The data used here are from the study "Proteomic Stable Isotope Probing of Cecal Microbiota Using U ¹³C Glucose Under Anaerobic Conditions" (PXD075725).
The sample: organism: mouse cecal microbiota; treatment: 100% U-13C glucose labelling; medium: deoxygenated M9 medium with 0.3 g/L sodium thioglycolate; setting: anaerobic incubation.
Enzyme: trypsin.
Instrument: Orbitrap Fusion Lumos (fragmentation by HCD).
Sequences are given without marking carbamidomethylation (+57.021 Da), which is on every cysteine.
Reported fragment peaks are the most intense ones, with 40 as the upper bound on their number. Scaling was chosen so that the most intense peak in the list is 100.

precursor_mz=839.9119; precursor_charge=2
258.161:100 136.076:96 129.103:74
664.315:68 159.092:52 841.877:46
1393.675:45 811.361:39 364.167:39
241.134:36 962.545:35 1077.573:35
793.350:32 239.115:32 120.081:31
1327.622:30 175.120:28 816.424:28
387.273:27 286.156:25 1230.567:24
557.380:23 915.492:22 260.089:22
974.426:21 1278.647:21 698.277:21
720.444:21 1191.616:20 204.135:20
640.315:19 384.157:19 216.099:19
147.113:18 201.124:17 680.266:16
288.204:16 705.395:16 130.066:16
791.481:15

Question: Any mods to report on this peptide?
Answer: Yes, namely deamidation on N6.

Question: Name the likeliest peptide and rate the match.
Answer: {"WVDSNN(deam)GNAYAVVLR": "very high"}

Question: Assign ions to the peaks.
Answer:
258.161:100[a2+] 136.076:96[Imm-Y] 129.103:74[?]
664.315:68[?] 159.092:52[Imm-W] 841.877:46[?]
1393.675:45[y13+] 811.361:39[?] 364.167:39[?]
241.134:36[?] 962.545:35[y9+] 1077.573:35[y10+]
793.350:32[?] 239.115:32[?] 120.081:31[?]
1327.622:30[?] 175.120:28[y1+] 816.424:28[?]
387.273:27[y3+] 286.156:25[b2+] 1230.567:24[?]
557.380:23[y5+] 915.492:22[?] 260.089:22[?]
974.426:21[?] 1278.647:21[y12+] 698.277:21[?]
720.444:21[y6+] 1191.616:20[y11+] 204.135:20[?]
640.315:19[?] 384.157:19[?] 216.099:19[?]
147.113:18[?] 201.124:17[?] 680.266:16[?]
288.204:16[y2+] 705.395:16[?] 130.066:16[?]
791.481:15[y7+]

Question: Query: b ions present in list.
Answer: b2.

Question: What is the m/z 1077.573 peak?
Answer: That peak, m/z 1077.573, is y10+: the last 10 residues (NGNAYAVVLR), charge 1+.

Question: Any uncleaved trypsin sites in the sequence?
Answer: No missed sites.

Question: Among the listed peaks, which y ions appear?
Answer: y1, y2, y3, y5, y6, y7, y9, y10, y11, y12 and y13.